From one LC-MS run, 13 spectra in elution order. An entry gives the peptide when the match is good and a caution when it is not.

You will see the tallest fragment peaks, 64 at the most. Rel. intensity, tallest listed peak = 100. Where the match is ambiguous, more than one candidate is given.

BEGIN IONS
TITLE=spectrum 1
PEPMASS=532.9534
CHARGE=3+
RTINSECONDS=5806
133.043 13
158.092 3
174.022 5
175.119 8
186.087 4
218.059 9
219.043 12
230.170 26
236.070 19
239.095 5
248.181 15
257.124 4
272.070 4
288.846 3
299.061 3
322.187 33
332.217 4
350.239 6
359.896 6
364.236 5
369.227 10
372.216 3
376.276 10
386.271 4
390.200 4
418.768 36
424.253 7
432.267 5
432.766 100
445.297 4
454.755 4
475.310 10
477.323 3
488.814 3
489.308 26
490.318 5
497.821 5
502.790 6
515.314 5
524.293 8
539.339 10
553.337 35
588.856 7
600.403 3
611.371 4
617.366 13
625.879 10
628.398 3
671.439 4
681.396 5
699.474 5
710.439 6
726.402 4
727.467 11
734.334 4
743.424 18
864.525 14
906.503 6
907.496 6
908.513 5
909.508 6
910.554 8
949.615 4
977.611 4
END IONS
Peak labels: immonium C(cam) 133.043, internal GQ-CO 158.092, internal GQ 186.087, y2-H2O 218.059, cleaved tag 230.170, y2 236.070, internal QAG 257.124, b4++ 364.236, b1 386.271, b5-NH3++ 424.253, b5++ 432.766, b6++ 489.308, b2 515.314, b7++ 553.337, b8++ 588.856, a3 600.403, b3-NH3 611.371, b9++ 617.366, b3 628.398, b10++ 681.396, a4 699.474, b4-NH3 710.439, b4 727.467, b5 864.525, a6 949.615, b6 977.611
Assignment: (tmt)-REIVHIQAGQC(cam)G [50%]; or (tmt)-REIVHLQAGQC(cam)G [50%]
Leucine and isoleucine cannot be told apart here.

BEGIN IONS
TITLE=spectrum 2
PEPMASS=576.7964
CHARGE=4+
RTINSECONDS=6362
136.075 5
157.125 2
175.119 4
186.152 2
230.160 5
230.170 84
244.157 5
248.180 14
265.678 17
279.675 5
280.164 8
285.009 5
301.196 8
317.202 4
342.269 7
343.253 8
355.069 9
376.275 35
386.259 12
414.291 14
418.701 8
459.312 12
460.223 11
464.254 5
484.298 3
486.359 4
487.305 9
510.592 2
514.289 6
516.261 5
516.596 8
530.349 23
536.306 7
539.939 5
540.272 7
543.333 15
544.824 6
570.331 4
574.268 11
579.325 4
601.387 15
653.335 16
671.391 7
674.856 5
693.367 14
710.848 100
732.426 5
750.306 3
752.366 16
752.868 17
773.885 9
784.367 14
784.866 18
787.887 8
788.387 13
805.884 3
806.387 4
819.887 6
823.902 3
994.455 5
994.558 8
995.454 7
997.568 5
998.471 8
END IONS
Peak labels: immonium Y 136.075, cleaved tag 230.170, b1 343.253, y1 376.275, b2 414.291, b7++ 514.289, b3 543.333, b9++ 653.335, b4 671.391, b10++ 710.848, b11++ 784.367, b11++ isotope 784.866, b12++ 819.887
Assignment: (tmt)-LAEQAERYDDM(ox)ASAMK(tmt) picked at isotope +1 [85%]; or anything else [15%]

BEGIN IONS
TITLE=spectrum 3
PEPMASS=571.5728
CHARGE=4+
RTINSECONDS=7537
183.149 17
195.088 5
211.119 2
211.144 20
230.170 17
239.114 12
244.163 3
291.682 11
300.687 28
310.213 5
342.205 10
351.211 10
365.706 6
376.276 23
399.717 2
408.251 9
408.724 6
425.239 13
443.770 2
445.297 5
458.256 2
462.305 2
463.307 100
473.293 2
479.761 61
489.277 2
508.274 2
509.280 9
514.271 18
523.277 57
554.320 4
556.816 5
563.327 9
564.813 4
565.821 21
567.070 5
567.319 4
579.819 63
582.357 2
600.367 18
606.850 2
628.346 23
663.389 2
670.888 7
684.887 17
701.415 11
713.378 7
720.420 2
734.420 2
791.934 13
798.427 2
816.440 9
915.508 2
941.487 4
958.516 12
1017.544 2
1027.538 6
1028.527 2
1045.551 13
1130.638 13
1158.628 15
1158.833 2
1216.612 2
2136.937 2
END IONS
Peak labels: internal LP-CO 183.149, internal TH-CO 211.119, internal LP 211.144, cleaved tag 230.170, internal TH 239.114, y3-H2O++ 291.682, y3++ 300.687, internal PLV 310.213, y4-H2O++ 342.205, y4++ 351.211, b4++ 365.706, y1 376.276, y5-H2O++ 399.717, y5++ 408.724, internal PLVD 425.239, y2-H2O 445.297, y6++ 458.256, y2 463.307, b6++ 479.761, b7-H2O++ 514.271, b7++ 523.277, y8-H2O++ 554.320, y8++ 563.327, precursor-H2O++++ 567.070, precursor-NH3++++ 567.319, b8++ 579.819, y3-H2O 582.357, y3 600.367, b9++ 628.346, y10++ 663.389, b10++ 684.887, y4 701.415, b4-NH3 713.378, b11++ 734.420, b12++ 791.934, y5-H2O 798.427, y5 816.440, y6 915.508, b6-NH3 941.487, b6 958.516, b7-H2O 1027.538, b7-NH3 1028.527, b7 1045.551, a8 1130.638, b8 1158.628
Assignment: (tmt)-RETNLDSLPLVDTHSK(tmt) [99%]

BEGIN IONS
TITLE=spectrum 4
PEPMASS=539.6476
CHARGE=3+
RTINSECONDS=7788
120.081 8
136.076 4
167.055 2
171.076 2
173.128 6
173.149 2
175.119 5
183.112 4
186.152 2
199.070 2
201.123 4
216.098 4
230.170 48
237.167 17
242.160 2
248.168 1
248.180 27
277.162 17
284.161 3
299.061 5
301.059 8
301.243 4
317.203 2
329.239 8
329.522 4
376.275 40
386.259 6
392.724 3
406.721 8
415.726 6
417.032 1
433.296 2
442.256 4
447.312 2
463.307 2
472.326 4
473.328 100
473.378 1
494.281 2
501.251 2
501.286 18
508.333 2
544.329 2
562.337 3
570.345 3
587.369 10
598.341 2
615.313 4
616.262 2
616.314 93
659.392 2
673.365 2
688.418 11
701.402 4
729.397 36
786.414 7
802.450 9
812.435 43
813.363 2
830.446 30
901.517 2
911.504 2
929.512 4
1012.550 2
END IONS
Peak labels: internal TV-CO 173.128, internal TV-H2O 183.112, internal TV 201.123, internal TN 216.098, cleaved tag 230.170, y2++ 237.167, a1 301.243, b1 329.239, y1 376.275, b2 386.259, y2 473.328, b3 501.286, y3-NH3 570.345, y3 587.369, b4 616.314, y4 688.418, a5 701.402, b5 729.397, a6 802.450, b6-H2O 812.435, b6 830.446, a7 901.517, b7-H2O 911.504, b7 929.512, b8-H2O 1012.550
Assignment: (tmt)-VGDDLTVTNPK(tmt) [99%]

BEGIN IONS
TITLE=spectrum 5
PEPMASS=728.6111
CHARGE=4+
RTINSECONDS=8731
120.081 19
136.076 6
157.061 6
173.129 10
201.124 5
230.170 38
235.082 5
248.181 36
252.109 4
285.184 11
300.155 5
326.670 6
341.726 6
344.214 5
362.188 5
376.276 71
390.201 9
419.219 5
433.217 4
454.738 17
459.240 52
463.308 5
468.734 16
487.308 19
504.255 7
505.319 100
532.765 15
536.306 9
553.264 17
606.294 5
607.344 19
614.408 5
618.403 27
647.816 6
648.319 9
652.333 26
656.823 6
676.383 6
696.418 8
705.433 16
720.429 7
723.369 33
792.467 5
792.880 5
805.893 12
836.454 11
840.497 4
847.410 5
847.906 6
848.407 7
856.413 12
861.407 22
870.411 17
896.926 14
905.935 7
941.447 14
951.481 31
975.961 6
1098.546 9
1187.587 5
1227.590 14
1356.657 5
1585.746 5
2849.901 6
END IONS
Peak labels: immonium F 120.081, immonium Y 136.076, internal SL-CO 173.129, internal SL 201.124, cleaved tag 230.170, internal ALD 300.155, y4-H2O++ 344.214, y1 376.276, b1 390.201, y2-H2O 487.308, y2 505.319, b2 553.264, y3 618.403, b3 652.333, y4 705.433, b4 723.369, y5 792.467, b5 836.454, b6 951.481, b7 1098.546, b8 1227.590
Assignment: (tmt)-C(cam)YVALDFEQEM(ox)ATAASSSSLEK(tmt) [99%]

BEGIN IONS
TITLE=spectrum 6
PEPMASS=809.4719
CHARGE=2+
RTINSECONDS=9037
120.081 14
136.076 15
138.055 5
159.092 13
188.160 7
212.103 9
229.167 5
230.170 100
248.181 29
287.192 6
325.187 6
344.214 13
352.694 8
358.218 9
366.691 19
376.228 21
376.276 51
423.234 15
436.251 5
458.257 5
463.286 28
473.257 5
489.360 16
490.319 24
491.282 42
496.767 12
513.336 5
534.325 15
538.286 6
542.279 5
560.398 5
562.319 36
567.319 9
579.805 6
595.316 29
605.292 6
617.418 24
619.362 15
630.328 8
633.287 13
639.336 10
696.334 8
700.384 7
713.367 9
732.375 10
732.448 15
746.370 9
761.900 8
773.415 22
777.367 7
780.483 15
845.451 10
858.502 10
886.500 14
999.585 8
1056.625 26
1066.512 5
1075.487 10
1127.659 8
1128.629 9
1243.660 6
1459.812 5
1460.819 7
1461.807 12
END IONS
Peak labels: immonium F 120.081, cleaved tag 230.170, b1 287.192, internal PNI 325.187, b2 344.214, y1 376.276, a3 463.286, y2 490.319, b3 491.282, a4 534.325, b4 562.319, internal PNILE 567.319, y3 619.362, y4 732.448, b6 773.415, a7 858.502, b7 886.500, b8 999.585, y7 1056.625, y8 1127.659, b9 1128.629
Assignment: (tmt)-GGFAPNILENK(tmt) [99%]

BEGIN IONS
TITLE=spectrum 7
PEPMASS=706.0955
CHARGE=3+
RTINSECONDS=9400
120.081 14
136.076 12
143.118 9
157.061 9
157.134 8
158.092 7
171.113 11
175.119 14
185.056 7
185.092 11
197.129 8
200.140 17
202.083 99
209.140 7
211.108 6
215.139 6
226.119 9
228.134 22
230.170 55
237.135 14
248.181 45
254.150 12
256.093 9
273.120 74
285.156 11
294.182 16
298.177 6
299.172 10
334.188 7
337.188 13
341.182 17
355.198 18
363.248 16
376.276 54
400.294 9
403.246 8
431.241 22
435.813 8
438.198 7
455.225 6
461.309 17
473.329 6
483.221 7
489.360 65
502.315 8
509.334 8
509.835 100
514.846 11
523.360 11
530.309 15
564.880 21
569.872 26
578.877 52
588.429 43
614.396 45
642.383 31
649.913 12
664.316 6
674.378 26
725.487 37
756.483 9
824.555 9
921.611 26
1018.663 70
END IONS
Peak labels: internal IG-CO 143.118, internal IG 171.113, b2-NH3 185.056, internal PV 197.129, internal IN-CO 200.140, b2 202.083, internal VH-CO 209.140, internal LT 215.139, internal IN 228.134, cleaved tag 230.170, internal VH 237.135, b3-NH3 256.093, b3 273.120, internal NIG 285.156, internal PPV 294.182, internal NAI 299.172, internal PVH 334.188, y4++ 363.248, y1 376.276, internal PPVH 431.241, y6++ 461.309, b5-NH3 483.221, y2 489.360, y7++ 509.835, internal PPVHV 530.309, y3 588.429, y4 725.487, y5 824.555, y6 921.611, y7 1018.663
Assignment: SNAINIGLTTLPPVHVIK(tmt) [99%]

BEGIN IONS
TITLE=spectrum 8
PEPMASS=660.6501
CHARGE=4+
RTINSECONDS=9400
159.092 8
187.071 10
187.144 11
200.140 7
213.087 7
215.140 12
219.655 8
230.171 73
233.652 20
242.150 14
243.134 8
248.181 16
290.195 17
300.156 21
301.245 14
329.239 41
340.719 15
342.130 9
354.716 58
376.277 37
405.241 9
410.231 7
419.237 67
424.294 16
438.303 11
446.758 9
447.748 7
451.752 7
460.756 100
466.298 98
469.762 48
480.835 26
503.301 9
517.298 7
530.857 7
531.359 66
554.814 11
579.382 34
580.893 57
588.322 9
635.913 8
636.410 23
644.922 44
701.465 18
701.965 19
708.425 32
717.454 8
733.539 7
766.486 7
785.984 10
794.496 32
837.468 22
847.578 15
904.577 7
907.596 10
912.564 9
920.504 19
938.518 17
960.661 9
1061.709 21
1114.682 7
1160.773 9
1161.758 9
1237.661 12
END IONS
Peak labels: internal GE 187.071, internal TI-CO 187.144, internal TI 215.140, cleaved tag 230.171, b2++ 233.652, internal IQ 242.150, internal LE 243.134, b3++ 290.195, internal IGE 300.156, a1 301.245, b1 329.239, b4++ 354.716, y1 376.277, b5-H2O++ 410.231, b5++ 419.237, y3++ 424.294, a2 438.303, b6-H2O++ 460.756, b2 466.298, b6++ 469.762, y4++ 480.835, b7-H2O++ 517.298, y5++ 531.359, b8++ 554.814, b3 579.382, y6++ 580.893, y7-H2O++ 635.913, y7-NH3++ 636.410, y7++ 644.922, y8++ 701.465, y8++ isotope 701.965, b4 708.425, y2 733.539, y10-NH3++ 785.984, y10++ 794.496, b5 837.468, y3 847.578, b6-H2O 920.504, b6 938.518, y4 960.661, y5 1061.709, y6 1160.773, b9 1237.661
Assignment: (tmt)-VHLEETIGEIQVTLNK(tmt)K(tmt) picked at isotope +1 [99%]

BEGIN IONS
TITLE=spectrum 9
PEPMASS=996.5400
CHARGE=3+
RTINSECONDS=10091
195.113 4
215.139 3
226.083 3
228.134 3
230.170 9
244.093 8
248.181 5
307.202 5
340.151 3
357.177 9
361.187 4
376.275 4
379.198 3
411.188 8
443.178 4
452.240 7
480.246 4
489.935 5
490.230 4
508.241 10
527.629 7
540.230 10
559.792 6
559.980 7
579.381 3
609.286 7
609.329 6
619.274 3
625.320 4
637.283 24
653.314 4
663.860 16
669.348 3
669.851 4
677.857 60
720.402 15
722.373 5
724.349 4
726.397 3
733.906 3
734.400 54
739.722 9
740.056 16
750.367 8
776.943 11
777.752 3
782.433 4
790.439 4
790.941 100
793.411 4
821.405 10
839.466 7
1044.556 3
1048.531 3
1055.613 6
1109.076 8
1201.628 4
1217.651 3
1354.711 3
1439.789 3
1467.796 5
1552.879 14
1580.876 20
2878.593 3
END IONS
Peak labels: internal PP 195.113, internal NE-H2O 226.083, internal LN 228.134, cleaved tag 230.170, internal NE 244.093, internal LNE 357.177, internal PPPS 379.198, internal PPSE 411.188, internal PSEE 443.178, internal PPPSE 508.241, internal PPSEE 540.230, b8++ 559.792, b9++ 609.329, internal PPPSEE 637.283, internal PPSEEL 653.314, b10-NH3++ 669.348, b10-NH3++ isotope 669.851, b10++ 677.857, b11++ 734.400, b12-NH3++ 782.433, b12++ 790.941, b13++ 839.466, b17++ 1044.556, b18++ 1109.076, b9 1217.651, b10 1354.711, a11 1439.789, b11 1467.796, a12 1552.879, b12 1580.876
Assignment: (tmt)-SGNTFRPEVHLLPPPSEELALNELV [90%]

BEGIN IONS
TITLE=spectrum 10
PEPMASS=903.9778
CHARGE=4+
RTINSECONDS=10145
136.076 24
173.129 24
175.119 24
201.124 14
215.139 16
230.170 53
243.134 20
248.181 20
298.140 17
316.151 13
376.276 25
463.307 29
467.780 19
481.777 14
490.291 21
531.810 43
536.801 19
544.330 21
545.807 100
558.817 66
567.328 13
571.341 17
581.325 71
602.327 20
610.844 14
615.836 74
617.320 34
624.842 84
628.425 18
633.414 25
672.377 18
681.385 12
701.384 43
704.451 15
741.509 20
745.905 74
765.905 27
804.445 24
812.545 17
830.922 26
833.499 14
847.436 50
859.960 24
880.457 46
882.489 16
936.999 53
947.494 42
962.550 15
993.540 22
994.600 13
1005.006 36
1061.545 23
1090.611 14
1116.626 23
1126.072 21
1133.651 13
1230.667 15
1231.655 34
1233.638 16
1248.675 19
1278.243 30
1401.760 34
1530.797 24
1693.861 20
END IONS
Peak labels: immonium Y 136.076, y1 175.119, cleaved tag 230.170, internal IDS-H2O 298.140, internal IDS 316.151, b7++ 481.777, b8-H2O++ 536.801, b8++ 545.807, b9++ 581.325, b10-H2O++ 615.836, b10++ 624.842, b11-H2O++ 672.377, b11++ 681.385, b12++ 745.905, b14++ 859.960, b7 962.550, b8 1090.611, b19-NH3++ 1126.072, b10-H2O 1230.667, b10-NH3 1231.655, b10 1248.675
Assignment: (tmt)-RTLSSSTQASIEIDSLYEGIDFYTSITRAR picked at isotope +3 [90%]

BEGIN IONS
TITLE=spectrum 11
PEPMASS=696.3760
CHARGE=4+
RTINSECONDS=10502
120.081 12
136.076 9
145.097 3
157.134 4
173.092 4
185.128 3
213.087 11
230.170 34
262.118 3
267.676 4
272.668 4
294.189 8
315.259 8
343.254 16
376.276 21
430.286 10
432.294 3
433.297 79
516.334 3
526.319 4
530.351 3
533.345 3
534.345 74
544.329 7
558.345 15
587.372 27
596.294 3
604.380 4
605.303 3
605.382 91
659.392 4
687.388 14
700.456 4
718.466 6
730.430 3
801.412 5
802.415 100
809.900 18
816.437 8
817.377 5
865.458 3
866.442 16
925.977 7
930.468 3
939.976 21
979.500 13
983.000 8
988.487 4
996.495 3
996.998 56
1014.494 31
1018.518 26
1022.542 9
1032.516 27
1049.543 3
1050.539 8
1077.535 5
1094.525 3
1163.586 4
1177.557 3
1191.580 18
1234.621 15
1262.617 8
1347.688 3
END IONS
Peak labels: immonium F 120.081, immonium Y 136.076, internal AT-CO 145.097, internal AI-CO 157.134, internal AT 173.092, internal AI 185.128, internal DP 213.087, cleaved tag 230.170, internal FN 262.118, y3++ 267.676, y4-H2O++ 294.189, a1 315.259, b1 343.254, y1 376.276, b2 430.286, y2 433.297, y3-H2O 516.334, a3 530.351, y3 534.345, b3 558.345, y4-H2O 587.372, y4 605.382, a4 659.392, b4 687.388, y5-H2O 700.456, y5 718.466, b5 802.415, b12++ 809.900, b13++ 866.442, b14++ 939.976, b15-NH3++ 988.487, b15++ 996.998, b7 1014.494, b16++ 1032.516, b8 1177.557
Assignment: (tmt)-LSQEDPDYGIRDLFNAIATGK(tmt) picked at isotope +1 [99%]

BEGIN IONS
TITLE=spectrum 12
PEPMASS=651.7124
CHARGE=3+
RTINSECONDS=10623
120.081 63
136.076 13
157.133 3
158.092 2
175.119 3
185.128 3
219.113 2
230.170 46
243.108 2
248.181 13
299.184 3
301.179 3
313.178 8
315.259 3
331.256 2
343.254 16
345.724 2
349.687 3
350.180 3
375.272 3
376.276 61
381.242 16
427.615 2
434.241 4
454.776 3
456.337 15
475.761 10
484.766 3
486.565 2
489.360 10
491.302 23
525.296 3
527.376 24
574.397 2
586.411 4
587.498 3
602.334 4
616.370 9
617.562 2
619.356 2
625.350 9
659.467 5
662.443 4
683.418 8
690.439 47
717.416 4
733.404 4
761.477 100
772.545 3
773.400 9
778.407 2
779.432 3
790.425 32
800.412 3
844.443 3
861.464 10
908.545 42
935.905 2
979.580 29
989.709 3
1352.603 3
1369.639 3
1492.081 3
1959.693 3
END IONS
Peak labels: immonium F 120.081, immonium Y 136.076, internal LA-CO 157.133, internal LA 185.128, internal AF 219.113, cleaved tag 230.170, internal NQ 243.108, y3-H2O++ 301.179, a1 315.259, b1 343.254, y1 376.276, b2 456.337, y2 491.302, b3 527.376, y3-NH3 602.334, y3 619.356, a4 662.443, b4 690.439, y4 733.404, b5 761.477, y5-NH3 773.400, y5 790.425, y6-NH3 844.443, y6 861.464, b6 908.545, b7 979.580
Assignment: (tmt)-LLAYAFALAGNQDK(tmt) [99%]

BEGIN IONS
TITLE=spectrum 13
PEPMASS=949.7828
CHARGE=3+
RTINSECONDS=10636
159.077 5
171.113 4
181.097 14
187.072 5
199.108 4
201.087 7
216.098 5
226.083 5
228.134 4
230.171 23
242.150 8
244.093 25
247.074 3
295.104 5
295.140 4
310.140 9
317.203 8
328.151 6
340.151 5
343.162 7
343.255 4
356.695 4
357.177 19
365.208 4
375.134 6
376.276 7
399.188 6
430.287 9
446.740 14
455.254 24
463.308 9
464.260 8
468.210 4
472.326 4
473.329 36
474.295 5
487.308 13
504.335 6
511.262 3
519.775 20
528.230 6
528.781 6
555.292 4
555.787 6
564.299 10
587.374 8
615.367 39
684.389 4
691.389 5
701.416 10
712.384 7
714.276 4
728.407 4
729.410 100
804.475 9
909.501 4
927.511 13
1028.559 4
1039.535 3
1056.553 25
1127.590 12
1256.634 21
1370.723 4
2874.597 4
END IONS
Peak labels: y2-H2O 159.077, cleaved tag 230.171, internal ADG 244.093, internal PTE-H2O 310.140, b1 317.203, internal PTE 328.151, internal NEV 343.162, internal LQD 357.177, internal QDM 375.134, internal PTEA 399.188, b2 430.287, b3 487.308, internal PTEAE 528.230, a4 587.374, b4 615.367, a5 701.416, b5-NH3 712.384, b5 729.410, b7-H2O 909.501, b7 927.511, a8 1028.559, b8-NH3 1039.535, b8 1056.553, b9 1127.590, b10 1256.634
Assignment: (tmt)-SLGQNPTEAELQDMINEVDADGNGT [90%]

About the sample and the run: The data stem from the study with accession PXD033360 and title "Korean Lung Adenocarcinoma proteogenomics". The material is from Homo sapiens. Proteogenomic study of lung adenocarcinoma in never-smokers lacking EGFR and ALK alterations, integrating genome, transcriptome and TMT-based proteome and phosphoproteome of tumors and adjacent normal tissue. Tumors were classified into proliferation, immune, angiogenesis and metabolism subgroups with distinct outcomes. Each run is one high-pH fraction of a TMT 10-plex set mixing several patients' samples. Sample conditions: material: lung tissue; clinical group: never-smoker lung adenocarcinoma without EGFR or ALK alteration; extract: tryptic peptides, high-pH reversed-phase fraction, global proteome; fraction: 11. The digesting enzyme was trypsin. Instrument: Q Exactive; fragmentation: HCD.